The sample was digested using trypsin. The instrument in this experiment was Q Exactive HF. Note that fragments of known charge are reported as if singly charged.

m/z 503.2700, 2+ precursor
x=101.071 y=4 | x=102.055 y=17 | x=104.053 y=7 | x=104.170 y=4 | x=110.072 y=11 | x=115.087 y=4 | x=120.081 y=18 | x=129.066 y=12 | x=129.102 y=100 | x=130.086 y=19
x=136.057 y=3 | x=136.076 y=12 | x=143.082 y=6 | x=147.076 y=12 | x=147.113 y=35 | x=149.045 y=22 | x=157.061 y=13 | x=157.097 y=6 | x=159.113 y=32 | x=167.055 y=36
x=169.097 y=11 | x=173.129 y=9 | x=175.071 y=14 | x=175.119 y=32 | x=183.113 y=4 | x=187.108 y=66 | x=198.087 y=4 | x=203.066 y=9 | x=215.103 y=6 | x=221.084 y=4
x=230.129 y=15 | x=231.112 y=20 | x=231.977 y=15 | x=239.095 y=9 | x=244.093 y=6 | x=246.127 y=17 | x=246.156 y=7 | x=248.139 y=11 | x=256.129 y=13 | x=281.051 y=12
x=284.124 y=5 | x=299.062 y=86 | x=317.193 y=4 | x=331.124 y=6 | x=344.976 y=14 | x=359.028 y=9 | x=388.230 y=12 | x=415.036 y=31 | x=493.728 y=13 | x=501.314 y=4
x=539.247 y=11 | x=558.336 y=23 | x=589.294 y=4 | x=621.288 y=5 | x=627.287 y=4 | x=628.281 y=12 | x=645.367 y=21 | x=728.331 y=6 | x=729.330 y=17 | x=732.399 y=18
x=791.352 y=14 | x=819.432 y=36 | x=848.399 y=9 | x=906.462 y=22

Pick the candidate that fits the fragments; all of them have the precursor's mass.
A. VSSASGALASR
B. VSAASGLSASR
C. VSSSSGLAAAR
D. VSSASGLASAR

Pick C, VSSSSGLAAAR. Matching the b and y ions to the spectrum gives 5 for A, 4 for B, 11 for C and 6 for D.

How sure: 99%
Peak assignments:
| m/z | ion |
|---|---|
| 159.113 | a2 |
| 169.097 | b2-H2O |
| 175.119 | y1 |
| 187.108 | b2 |
| 246.156 | y2 |
| 256.129 | b3-H2O |
| 317.193 | y3 |
| 388.230 | y4 |
| 501.314 | y5 |
| 558.336 | y6 |
| 645.367 | y7 |
| 732.399 | y8 |
| 819.432 | y9 |
| 906.462 | y10 |